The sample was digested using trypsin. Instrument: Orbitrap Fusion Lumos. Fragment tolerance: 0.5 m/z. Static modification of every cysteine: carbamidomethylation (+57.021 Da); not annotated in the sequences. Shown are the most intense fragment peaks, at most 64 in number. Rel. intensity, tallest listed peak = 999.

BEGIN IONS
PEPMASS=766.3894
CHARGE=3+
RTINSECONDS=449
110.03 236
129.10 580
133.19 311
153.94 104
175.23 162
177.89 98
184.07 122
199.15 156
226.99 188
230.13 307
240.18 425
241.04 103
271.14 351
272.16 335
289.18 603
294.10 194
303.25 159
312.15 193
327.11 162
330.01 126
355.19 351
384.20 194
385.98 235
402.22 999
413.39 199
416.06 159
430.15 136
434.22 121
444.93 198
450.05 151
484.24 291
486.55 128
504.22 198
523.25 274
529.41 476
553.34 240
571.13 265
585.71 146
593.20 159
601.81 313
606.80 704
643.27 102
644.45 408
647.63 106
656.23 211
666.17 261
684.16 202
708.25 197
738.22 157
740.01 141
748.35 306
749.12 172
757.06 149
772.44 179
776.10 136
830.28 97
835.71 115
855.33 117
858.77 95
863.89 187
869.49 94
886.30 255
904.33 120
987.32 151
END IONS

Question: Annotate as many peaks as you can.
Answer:
mz,ion
175.23,y1
303.25,y2
529.41,y4
644.45,y5
772.44,y6
606.80,y10^2
835.71,y14^2
289.18,b2
402.22,b3
869.49,y7-NH3
271.14,b2-H2O
384.20,b3-H2O
133.19,a1

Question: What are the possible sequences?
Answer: CKLPEQESLPNDNKDILQR - very strong

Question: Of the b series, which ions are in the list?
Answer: b2 and b3.

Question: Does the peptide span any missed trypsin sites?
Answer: 2, on the C-terminal side of K2 and K14.

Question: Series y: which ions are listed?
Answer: y1, y2, y4, y5, y6, y10 and y14.